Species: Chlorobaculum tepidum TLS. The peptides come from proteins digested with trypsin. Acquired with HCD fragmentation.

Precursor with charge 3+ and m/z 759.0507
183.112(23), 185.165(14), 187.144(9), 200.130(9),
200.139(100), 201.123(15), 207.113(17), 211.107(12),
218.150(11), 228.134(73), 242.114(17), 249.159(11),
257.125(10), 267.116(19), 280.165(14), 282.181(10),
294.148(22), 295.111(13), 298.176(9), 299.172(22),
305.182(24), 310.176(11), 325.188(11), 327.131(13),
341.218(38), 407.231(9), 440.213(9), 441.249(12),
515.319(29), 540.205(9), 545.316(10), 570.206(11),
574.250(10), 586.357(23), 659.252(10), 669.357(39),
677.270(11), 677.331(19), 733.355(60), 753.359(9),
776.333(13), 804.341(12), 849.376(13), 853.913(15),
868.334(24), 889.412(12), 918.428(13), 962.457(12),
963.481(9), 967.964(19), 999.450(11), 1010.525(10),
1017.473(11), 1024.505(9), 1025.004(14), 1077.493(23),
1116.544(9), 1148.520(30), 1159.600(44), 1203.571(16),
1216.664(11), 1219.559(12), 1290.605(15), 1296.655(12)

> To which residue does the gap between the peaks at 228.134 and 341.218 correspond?
The distance between the peaks is 113.084, which fits the residue mass of leucine or isoleucine (L/I), 113.084.

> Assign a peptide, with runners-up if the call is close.
NLLVESGHEHPVDFDAPLSAK
Match probability: 0.99

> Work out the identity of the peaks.
200.14 is a(2), 201.12 is y(2)-17, 211.11 is b(2)-17, 218.15 is y(2), 228.13 is b(2), 249.16 is y(5)-18^2+, 280.17 is int. PLS-18, 282.18 is int. APL, 298.18 is int. PLS, 305.18 is y(3), 341.22 is b(3), 515.32 is y(5), 574.25 is int. PVDFD, 586.36 is y(6), 853.91 is y(16)^2+, 918.43 is y(17)^2+, 962.46 is b(9)-17, 963.48 is y(9), 967.96 is y(18)^2+, 1024.51 is y(19)^2+, 1025.00 is y(19)^2+ iso1, 1116.54 is b(10), 1159.60 is y(11), 1296.66 is y(12)

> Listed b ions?
b2, b3 and b10.

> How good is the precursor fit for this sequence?
+1.0 ppm, based on a calculated m/z of 759.0500.

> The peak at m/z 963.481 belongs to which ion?
m/z 963.481 is assigned as y(9), that is, the last 9 residues (DFDAPLSAK), charge 1+.

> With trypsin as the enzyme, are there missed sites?
Count: 0.